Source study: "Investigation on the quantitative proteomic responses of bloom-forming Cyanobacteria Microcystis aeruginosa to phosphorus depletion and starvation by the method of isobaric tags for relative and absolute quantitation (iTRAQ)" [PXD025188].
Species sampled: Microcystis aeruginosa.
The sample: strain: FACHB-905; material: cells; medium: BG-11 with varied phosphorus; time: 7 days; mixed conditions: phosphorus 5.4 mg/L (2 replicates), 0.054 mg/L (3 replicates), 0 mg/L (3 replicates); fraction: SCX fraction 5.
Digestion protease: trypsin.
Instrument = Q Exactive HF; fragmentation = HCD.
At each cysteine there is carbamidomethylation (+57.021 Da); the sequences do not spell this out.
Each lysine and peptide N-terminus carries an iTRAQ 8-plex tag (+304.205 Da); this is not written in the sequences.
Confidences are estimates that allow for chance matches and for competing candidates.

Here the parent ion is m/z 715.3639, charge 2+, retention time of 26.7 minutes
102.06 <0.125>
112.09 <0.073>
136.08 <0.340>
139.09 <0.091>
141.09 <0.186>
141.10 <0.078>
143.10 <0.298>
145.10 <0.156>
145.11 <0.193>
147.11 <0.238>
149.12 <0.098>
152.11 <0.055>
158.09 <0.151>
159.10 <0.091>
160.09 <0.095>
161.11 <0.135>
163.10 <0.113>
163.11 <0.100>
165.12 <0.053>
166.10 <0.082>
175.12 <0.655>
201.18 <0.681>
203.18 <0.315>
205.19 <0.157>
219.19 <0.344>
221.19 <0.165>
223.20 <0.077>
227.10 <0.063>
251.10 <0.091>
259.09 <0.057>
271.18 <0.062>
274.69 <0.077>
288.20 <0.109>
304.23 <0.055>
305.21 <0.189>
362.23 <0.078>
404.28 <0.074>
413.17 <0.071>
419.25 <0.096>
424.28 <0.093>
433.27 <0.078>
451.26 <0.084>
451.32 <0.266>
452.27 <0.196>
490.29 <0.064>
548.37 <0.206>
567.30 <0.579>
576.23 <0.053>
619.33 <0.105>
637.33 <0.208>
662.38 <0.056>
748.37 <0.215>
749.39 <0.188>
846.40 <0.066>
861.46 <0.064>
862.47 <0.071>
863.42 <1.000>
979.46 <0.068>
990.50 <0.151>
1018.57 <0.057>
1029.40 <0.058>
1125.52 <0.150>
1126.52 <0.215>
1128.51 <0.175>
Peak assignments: 175.12 (y(1) +R), 288.20 (y(2) +I), 451.26 (y(3) +Y), 637.33 (y(5) +GE), 863.42 (y(7) +PE), 452.27 (b(1) +F), 567.30 (b(2) +D), 979.46 (b(6)), 158.09 (y(1)-NH3), 271.18 (y(2)-NH3), 619.33 (y(5)-H2O), 748.37 (y(6)-H2O), 846.40 (y(7)-NH3), 424.28 (a(1)), 413.17 (int. PEGE), 576.23 (int. PEGEY), 102.06 (immonium E), 112.09 (immonium R-NH3), 136.08 (immonium Y), 305.21 (tag ion)
Top candidate: FDPEGEYIR 99%
Monoisotopic mass: 1428.7192 Da | Mass error: -4.2 ppm | Backbone bonds with an ion: 6 of 8 | Protein match: Deoxyribodipyrimidine photo-lyase (phrA, B0JQ77) | Residues: 412-420 | Measured neutral mass: 1428.713 Da